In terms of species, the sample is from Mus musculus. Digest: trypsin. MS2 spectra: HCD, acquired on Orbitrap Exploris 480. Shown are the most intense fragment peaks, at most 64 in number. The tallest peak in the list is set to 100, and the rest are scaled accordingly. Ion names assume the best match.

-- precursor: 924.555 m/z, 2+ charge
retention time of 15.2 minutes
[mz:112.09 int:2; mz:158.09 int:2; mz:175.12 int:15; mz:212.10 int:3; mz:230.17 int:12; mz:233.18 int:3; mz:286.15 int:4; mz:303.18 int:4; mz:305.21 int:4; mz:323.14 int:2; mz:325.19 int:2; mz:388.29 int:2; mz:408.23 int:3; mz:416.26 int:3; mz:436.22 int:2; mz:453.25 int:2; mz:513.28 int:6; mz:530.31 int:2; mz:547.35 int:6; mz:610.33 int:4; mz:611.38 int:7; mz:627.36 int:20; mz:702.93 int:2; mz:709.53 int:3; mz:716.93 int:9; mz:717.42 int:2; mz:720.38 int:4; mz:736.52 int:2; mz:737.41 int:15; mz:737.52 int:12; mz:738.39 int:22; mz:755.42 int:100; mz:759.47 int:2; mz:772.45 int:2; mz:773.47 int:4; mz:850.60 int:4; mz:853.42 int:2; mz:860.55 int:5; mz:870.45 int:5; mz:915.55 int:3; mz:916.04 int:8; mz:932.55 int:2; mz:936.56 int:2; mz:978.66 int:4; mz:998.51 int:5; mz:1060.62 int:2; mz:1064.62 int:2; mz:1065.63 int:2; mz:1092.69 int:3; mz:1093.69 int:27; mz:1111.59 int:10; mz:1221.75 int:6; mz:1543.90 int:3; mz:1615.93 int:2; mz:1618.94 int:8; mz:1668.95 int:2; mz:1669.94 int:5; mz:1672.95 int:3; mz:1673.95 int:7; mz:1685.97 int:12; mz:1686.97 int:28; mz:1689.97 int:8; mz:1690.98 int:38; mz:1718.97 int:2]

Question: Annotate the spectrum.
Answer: 175.12 -> y1 +R, 303.18 -> y2 +Q, 416.26 -> y3 +I, 530.31 -> y4 +N, 627.36 -> y5 +P, 755.42 -> y6 +Q, 870.45 -> y7 +D, 998.51 -> y8 +Q, 1111.59 -> y9 +L, 737.52 -> b1 +(tmtpro)-K(tmtpro), 850.60 -> b2 +L, 978.66 -> b3 +Q, 1093.69 -> b4 +D, 1221.75 -> b5 +Q, 611.38 -> b5^2, 716.93 -> b7^2 +PN, 773.47 -> b8^2 +I, 158.09 -> y1-17, 286.15 -> y2-17, 513.28 -> y4-17, 610.33 -> y5-17, 738.39 -> y6-17, 853.42 -> y7-17, 709.53 -> a1, 915.55 -> precursor-18^2, 916.04 -> precursor-17^2, 212.10 -> internal PN, 325.19 -> internal PNI, 453.25 -> internal QPNI, 112.09 -> immonium R-17, 305.21 -> whole tag

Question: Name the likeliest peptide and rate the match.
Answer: (tmtpro)-K(tmtpro)LQDQPNIQR
Reliability: almost certain

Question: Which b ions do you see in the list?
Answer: b1, b2, b3, b4, b5, b7 and b8.

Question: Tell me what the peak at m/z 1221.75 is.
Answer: m/z 1221.75 = b5; the first 5 residues (KLQDQ), charge 1+.

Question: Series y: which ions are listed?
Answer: y1, y2, y3, y4, y5, y6, y7, y8 and y9.

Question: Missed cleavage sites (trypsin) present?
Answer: 1 missed, following K1.